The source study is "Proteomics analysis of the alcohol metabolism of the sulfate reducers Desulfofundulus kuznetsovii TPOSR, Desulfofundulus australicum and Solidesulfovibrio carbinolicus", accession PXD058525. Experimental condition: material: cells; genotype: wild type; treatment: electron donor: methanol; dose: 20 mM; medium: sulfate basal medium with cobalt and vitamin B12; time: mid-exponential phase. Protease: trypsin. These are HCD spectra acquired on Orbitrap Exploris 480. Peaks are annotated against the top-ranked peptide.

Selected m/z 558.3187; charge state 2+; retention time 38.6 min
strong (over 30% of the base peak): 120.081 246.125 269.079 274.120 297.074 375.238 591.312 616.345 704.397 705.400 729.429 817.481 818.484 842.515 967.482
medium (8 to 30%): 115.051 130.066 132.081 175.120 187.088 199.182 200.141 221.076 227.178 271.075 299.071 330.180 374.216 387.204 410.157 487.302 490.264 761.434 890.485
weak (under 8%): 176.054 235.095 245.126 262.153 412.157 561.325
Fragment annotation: 175.120: y1 +R, 374.216: y3 +AQ, 487.302: y4 +L, 616.345: y5 +E, 729.429: y6 +L, 842.515: y7 +L, 274.120: b2 +SW, 387.204: b3 +L, 246.125: a2
First choice: SWLLELAQR 99%
Chemical formula: C51H82N14O14
Calculated mass: 1114.6135 Da
Error: +8.4 ppm
Intensity explained: 34%
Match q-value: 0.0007
Protein: 6-phosphogluconate dehydrogenase (Decarboxylating) (gnd, A0A4P6HNX9)
Measured neutral mass: 1114.623 Da
Order not shown by the fragments: S1-W2, A7-Q8